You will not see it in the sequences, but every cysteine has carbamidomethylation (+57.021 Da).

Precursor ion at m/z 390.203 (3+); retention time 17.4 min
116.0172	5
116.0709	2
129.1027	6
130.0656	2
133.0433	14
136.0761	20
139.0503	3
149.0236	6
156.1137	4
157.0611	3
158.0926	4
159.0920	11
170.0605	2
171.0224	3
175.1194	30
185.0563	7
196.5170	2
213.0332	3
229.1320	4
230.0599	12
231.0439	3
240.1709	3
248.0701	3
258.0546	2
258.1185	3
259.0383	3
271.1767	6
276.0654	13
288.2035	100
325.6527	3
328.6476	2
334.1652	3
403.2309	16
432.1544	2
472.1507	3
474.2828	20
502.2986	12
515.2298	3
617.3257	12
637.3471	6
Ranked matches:
- KKCDYWIR (prob. 0.99)
Modified residues: only the fixed ones; Formula: C53H81N15O13S; Monoisotopic mass: 1167.5859 Da; Backbone bonds with an ion: 5 of 7; Species: Homo sapiens; Observed mass: 1167.587 Da
Peaks accounted for:
- b2^2, 129.1027
- imm(C(cam)), 133.0433
- imm(Y), 136.0761
- y1-NH3, 158.0926
- imm(W), 159.0920
- y1, 175.1194
- y3-NH3^2, 229.1320
- b2-NH3, 240.1709
- internal-CD-CO, 248.0701
- b4-NH3^2, 258.1185
- y2-NH3, 271.1767
- internal-CD, 276.0654
- y2, 288.2035
- y3, 474.2828
- b4-NH3, 515.2298
- y4, 637.3471

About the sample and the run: Sample: Homo sapiens. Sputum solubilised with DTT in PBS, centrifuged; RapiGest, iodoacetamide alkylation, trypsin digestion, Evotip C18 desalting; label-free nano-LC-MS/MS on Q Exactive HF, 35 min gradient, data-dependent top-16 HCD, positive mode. The sample: material: sputum. The proteins had been digested by trypsin. MS used: Q Exactive HF.